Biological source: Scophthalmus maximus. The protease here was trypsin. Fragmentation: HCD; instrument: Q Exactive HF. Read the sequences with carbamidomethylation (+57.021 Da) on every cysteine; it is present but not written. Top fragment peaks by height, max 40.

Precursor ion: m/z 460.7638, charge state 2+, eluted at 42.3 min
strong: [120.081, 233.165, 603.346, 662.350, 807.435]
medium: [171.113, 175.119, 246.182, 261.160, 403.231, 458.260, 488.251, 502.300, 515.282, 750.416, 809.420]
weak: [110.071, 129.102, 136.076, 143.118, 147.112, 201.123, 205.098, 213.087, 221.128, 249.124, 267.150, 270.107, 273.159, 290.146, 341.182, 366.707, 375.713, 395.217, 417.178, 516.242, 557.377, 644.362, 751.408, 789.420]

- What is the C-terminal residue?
  Arginine (R)

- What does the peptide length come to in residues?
  Residue count: 8.

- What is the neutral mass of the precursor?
  919.513 Da, where the mass equals 2 times (m/z − 1.00728).

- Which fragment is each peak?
  y1 +R 175.119
y2 +D 290.146
y3 +L 403.231
y4 +V 502.300
y5 +T 603.346
y6 +F 750.416
y6(2+) 375.713
y7 +G 807.435
b2 +LG 171.113
y6-H2O(2+) 366.707
y7-H2O 789.420
y7-H2O(2+) 395.217
a2 143.118
int. TV 201.123
int. GF 205.098
int. FT-CO 221.128
int. FT 249.124
immonium F 120.081

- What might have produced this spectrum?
  LGFTVLDR
ID confidence: near certain
Other candidates: nothing close
Likely co-fragmented peptide: LFFGPDVK (2+), giving y1 147.112, y2 246.182, b2 261.160, y4 458.260, y5 515.282, y6 662.350, y7 809.420